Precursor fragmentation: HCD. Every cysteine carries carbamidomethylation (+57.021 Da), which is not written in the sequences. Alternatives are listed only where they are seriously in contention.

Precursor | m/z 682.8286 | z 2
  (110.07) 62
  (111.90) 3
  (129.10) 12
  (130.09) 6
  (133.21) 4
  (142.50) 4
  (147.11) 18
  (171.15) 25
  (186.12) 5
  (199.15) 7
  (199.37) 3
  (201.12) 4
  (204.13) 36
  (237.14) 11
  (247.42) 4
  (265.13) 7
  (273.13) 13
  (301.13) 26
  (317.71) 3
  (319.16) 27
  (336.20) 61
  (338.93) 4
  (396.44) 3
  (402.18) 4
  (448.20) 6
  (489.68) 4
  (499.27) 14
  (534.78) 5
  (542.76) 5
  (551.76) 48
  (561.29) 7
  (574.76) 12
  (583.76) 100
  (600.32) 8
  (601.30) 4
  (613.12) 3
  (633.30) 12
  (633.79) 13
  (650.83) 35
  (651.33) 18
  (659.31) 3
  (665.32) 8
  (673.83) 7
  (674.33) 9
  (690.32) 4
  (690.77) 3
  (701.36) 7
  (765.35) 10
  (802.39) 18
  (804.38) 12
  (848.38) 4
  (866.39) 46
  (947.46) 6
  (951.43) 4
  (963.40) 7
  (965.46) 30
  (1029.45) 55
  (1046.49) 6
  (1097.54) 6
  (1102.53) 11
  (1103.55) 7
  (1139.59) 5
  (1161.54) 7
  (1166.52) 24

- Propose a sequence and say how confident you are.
    VVHYTGM[Oxidation]LEDGK, firm

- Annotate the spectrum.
  - 147.11: y1
- 204.13: y2
- 319.16: y3
- 448.20: y4
- 561.29: y5
- 765.35: y7
- 866.39: y8
- 1029.45: y9
- 1166.52: y10
- 583.76: y10++
- 633.30: y11++
- 199.15: b2
- 336.20: b3
- 499.27: b4
- 600.32: b5
- 804.38: b7
- 1046.49: b9
- 1161.54: b10
- 129.10: y1-H2O
- 130.09: y1-NH3
- 186.12: y2-H2O
- 690.32: y6-H2O
- 802.39: y8-CH4SO
- 848.38: y8-H2O
- 965.46: y9-CH4SO
- 551.76: y10-CH4SO++
- 574.76: y10-H2O++
- 171.15: a2
- 650.83: precursor-CH4SO++
- 673.83: precursor-H2O++
- 674.33: precursor-NH3++
- 237.14: internal VH
- 273.13: internal HY-CO
- 301.13: internal HY
- 402.18: internal HYT
- 110.07: immonium H

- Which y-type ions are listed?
  y1, y2, y3, y4, y5, y7, y8, y9, y10 and y11.

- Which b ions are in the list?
  b2, b3, b4, b5, b7, b9 and b10.